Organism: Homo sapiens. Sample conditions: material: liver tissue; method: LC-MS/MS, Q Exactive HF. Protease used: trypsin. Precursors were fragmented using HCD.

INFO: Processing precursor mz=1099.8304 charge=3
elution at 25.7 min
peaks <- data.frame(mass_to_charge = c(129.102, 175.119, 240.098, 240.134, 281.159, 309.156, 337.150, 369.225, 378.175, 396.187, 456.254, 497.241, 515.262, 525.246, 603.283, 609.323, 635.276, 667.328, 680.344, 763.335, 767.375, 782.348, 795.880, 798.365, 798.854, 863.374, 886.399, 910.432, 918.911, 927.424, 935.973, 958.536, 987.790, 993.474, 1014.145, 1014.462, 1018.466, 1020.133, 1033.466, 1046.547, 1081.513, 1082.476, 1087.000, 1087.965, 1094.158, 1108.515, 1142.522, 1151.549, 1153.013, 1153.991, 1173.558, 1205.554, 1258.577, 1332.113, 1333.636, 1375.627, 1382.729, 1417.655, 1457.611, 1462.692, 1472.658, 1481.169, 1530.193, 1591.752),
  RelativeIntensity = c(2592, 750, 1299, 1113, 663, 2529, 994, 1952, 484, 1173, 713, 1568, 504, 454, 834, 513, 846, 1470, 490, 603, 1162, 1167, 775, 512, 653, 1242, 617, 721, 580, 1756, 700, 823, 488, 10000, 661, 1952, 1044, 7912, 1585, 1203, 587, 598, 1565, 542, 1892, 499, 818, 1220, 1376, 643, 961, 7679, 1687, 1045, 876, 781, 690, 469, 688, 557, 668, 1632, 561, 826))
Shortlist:
1) (pyro)-QQPPNSFSQQHSETQGAEKPDPESSHSPPR - confident, 99%
Molecular formula: C138H205N43O52; Monoisotopic mass: 3296.4719 Da; Matched intensity: 69%; Backbone bonds with an ion: 19 of 29; Protein match: Ubiquinone biosynthesis protein COQ9, mitochondrial (COQ9, O75208); Position in protein: 52-81; Neutral mass: 3296.469 Da; Order not shown by the fragments: Q1-Q2, P4-N5, S8-Q10, S12-E13, T14-Q15, G16-A17, P22-E23, S25-H26
Annotated peaks:
175.119: y1
240.098: b2
309.156: a3
337.150: b3
369.225: y3
396.187: int. PPNS
456.254: y4
497.241: y9 2+
603.283: y11 2+
635.276: b6
667.328: y12 2+
680.344: y6
767.375: y7
782.348: b7
795.880: y15 2+
910.432: y17 2+
987.790: y27 3+
993.474: y9
1018.466: y19 2+
1020.133: y28 3+
1087.000: y20 2+
1094.158: precursor-NH3 3+
1108.515: y10
1142.522: y21-NH3 2+
1153.013: b21 2+
1205.554: y11
1258.577: y23 2+
1332.113: y24 2+
1333.636: y12
1375.627: y25 2+
1462.692: y13
1472.658: y27-NH3 2+
1481.169: y27 2+